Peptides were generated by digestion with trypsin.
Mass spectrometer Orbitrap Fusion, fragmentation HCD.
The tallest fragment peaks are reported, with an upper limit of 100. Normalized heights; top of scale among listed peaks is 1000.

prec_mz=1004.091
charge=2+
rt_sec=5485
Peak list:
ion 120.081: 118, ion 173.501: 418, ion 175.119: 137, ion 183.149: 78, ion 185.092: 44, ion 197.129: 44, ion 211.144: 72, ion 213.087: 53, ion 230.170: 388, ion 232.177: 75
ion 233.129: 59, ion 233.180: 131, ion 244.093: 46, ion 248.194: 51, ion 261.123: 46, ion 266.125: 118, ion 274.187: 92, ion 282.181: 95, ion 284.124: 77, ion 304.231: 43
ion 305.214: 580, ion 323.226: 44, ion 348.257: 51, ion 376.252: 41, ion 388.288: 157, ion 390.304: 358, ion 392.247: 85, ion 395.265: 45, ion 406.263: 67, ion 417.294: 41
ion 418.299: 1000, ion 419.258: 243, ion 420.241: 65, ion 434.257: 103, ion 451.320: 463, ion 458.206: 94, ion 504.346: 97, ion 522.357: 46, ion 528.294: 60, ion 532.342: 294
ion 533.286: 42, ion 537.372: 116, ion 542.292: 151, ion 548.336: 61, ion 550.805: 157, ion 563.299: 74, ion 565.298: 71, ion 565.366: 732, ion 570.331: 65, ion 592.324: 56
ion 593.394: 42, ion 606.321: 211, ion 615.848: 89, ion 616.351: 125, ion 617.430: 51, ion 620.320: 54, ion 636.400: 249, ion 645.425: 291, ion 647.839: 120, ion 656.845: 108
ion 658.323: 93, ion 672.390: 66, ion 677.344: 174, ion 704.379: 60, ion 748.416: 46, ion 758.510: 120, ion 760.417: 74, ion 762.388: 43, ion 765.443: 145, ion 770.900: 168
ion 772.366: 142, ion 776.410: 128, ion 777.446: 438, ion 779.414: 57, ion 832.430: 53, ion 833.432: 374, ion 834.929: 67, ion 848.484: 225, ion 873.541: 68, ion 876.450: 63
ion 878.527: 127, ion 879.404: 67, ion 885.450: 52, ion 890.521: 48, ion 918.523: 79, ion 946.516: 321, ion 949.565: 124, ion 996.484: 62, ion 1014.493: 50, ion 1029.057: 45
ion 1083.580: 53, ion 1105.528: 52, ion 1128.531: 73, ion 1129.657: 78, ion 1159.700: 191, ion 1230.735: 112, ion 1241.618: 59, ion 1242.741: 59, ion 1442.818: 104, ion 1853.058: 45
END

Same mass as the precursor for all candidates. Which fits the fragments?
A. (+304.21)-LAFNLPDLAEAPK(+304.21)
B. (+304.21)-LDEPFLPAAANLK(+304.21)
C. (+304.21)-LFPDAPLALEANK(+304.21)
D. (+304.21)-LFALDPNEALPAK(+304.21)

Chosen: C ((+304.21)-LFPDAPLALEANK(+304.21)).

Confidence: 99%
Peak identities: 120.081 (imm. F), 282.181 (int APL), 284.124 (int PDA), 305.214 (tag ion), 390.304 (a1), 395.265 (int PLAL), 418.299 (b1), 451.320 (y1), 537.372 (a2), 548.336 (y2-NH3), 565.298 (int PDAPLA), 565.366 (b2), 636.400 (y3), 748.416 (y4-NH3), 765.443 (y4), 777.446 (b4), 848.484 (b5), 878.527 (y5), 949.565 (y6), 1129.657 (b8), 1159.700 (y8), 1230.735 (y9), 1242.741 (b9), 1442.818 (b11)